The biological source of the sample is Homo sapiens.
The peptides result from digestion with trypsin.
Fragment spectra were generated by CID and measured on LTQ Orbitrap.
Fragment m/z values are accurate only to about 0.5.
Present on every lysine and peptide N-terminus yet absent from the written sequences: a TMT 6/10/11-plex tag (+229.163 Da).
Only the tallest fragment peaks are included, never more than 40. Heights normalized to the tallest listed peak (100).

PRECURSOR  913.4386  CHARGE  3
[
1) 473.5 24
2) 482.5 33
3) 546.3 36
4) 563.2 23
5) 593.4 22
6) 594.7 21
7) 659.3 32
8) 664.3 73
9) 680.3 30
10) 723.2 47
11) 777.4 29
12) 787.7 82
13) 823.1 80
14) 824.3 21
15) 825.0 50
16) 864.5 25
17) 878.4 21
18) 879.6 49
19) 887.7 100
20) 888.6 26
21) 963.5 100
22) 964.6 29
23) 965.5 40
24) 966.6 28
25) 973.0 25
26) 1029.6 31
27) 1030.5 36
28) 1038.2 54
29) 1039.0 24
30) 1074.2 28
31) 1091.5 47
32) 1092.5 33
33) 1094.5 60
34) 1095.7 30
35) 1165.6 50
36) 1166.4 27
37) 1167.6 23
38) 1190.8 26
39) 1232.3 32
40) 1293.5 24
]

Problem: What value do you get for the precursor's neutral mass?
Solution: Applying (m/z − 1.00728) × 3 yields 2737.294 Da.

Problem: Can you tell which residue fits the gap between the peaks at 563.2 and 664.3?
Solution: Gap of 101.1 observed, consistent with residue mass 101.0 for threonine (T).

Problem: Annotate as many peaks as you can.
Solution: 563.2 y5; 664.3 y6 +T; 878.4 y8 +TL; 965.5 y9 +S; 1094.5 y10 +E; 1165.6 y11 +A; 1293.5 y12 +Q; 1190.8 y22++; 593.4 b3 +EPH; 680.3 b4 +S; 963.5 b7 +PAD; 482.5 b7++; 1091.5 b8 +Q; 546.3 b8++; 594.7 b9++ +P; 659.3 b10++ +E; 723.2 b11++ +Q; 787.7 b12++ +Q; 823.1 b13++ +A; 887.7 b14++ +E; 1038.2 b17++ +STL; 1232.3 b21++; 777.4 y7 or b5; 964.6 b7 M+1; 966.6 y9 M+1; 1092.5 b8 M+1; 1095.7 y10 M+1; 1166.4 y11 M+1

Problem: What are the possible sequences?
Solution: EPHSPADQPEQQAESTLTSAETR [firm, 99%]

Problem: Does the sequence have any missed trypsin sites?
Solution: It has none.

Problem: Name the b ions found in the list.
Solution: b3, b4, b7, b8, b9, b10, b11, b12, b13, b14, b17 and b21.